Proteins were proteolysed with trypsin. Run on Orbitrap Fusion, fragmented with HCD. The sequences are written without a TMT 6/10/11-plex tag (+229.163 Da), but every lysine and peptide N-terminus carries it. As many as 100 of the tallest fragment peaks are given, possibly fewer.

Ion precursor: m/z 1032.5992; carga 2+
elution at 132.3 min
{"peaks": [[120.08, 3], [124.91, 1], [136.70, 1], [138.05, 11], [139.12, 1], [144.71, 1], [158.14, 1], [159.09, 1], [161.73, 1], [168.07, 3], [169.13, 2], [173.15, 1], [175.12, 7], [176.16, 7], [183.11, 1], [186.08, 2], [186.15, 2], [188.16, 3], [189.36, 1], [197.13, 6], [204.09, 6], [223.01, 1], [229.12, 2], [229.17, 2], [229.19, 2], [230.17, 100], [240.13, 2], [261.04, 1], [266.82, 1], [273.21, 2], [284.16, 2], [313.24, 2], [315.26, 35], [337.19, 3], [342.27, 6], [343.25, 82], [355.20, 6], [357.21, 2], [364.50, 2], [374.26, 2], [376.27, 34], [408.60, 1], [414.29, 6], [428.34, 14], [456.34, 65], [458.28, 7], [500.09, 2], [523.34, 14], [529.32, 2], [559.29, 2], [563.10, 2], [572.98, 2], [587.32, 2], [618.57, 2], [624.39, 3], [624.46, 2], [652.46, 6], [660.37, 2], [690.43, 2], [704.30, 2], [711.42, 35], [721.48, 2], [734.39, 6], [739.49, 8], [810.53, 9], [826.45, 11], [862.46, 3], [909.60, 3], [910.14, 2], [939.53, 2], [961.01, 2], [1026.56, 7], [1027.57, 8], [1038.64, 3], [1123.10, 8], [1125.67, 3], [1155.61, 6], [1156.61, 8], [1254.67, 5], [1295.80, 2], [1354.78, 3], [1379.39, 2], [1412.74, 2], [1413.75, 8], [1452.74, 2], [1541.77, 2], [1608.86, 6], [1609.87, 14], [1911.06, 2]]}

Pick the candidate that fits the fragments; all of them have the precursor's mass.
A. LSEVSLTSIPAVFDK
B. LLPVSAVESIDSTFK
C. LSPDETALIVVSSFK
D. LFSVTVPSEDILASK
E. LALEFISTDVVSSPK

B fits best. Matched b and y ions by option: 2 for A, 19 for B, 3 for C, 2 for D and 3 for E.

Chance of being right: 99%
Peaks accounted for: y1 376.27, y2 523.34, y3 624.39, y4 711.42, y5 826.45, y6 939.53, y7 1026.56, y8 1155.61, y9 1254.67, y11 1412.74, y13 1608.86, b1 343.25, b2 456.34, b4 652.46, b5 739.49, b6 810.53, b7 909.60, b8 1038.64, b9 1125.67, b5-H2O 721.48, a1 315.26, a2 428.34, a4 624.46, int. PV-CO 169.13, int. PV 197.13, int. VE 229.12, int. PVS 284.16, int. PVSA 355.20, int. VSAV 357.21, F immonium 120.08, whole tag 230.17, y7 M+1 1027.57, y8 M+1 1156.61